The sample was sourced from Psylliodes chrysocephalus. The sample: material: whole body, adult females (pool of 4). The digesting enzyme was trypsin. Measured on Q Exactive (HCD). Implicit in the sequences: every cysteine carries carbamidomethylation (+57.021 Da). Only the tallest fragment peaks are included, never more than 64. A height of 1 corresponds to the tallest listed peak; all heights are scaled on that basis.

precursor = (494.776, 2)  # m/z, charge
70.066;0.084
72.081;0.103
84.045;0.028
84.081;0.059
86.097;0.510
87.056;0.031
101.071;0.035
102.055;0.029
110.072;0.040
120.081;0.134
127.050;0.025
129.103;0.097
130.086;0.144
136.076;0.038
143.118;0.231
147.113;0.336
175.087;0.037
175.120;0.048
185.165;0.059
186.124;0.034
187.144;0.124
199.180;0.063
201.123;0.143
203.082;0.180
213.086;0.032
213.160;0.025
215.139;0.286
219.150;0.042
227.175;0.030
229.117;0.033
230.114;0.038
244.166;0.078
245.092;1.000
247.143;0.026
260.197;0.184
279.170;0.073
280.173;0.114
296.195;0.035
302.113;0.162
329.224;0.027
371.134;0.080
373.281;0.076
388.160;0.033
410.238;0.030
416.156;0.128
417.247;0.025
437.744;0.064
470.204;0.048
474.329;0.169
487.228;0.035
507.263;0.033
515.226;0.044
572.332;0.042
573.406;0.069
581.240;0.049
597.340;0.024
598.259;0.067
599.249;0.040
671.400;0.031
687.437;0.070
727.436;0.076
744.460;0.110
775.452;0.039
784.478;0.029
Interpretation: FN(-17.03)GNVTLIK
Conf.: 0.75
Other contenders: something else 0.25
Neutral mass: 987.537 Da
Fragment assignments:
70.066;0.084 (none)
72.081;0.103 (Imm-V)
84.045;0.028 (none)
84.081;0.059 (Imm-K-NH3)
86.097;0.510 (Imm-L/I)
87.056;0.031 (Imm-N)
101.071;0.035 (none)
102.055;0.029 (none)
110.072;0.040 (none)
120.081;0.134 (Imm-F)
127.050;0.025 (none)
129.103;0.097 (y1-H2O)
130.086;0.144 (y1-NH3)
136.076;0.038 (none)
143.118;0.231 (none)
147.113;0.336 (y1)
175.087;0.037 (none)
175.120;0.048 (none)
185.165;0.059 (none)
186.124;0.034 (none)
187.144;0.124 (int(TL-CO))
199.180;0.063 (int(LI-CO))
201.123;0.143 (int(VT))
203.082;0.180 (none)
213.086;0.032 (none)
213.160;0.025 (none)
215.139;0.286 (int(TL))
219.150;0.042 (none)
227.175;0.030 (int(LI))
229.117;0.033 (none)
230.114;0.038 (none)
244.166;0.078 (none)
245.092;1.000 (b2)
247.143;0.026 (none)
260.197;0.184 (y2)
279.170;0.073 (none)
280.173;0.114 (none)
296.195;0.035 (none)
302.113;0.162 (b3)
329.224;0.027 (none)
371.134;0.080 (none)
373.281;0.076 (y3)
388.160;0.033 (a4)
410.238;0.030 (none)
416.156;0.128 (b4)
417.247;0.025 (none)
437.744;0.064 (none)
470.204;0.048 (none)
474.329;0.169 (y4)
487.228;0.035 (a5)
507.263;0.033 (none)
515.226;0.044 (b5)
572.332;0.042 (none)
573.406;0.069 (none)
581.240;0.049 (none)
597.340;0.024 (none)
598.259;0.067 (b6-H2O)
599.249;0.040 (b6-NH3)
671.400;0.031 (none)
687.437;0.070 (y6)
727.436;0.076 (y7-NH3)
744.460;0.110 (y7)
775.452;0.039 (none)
784.478;0.029 (none)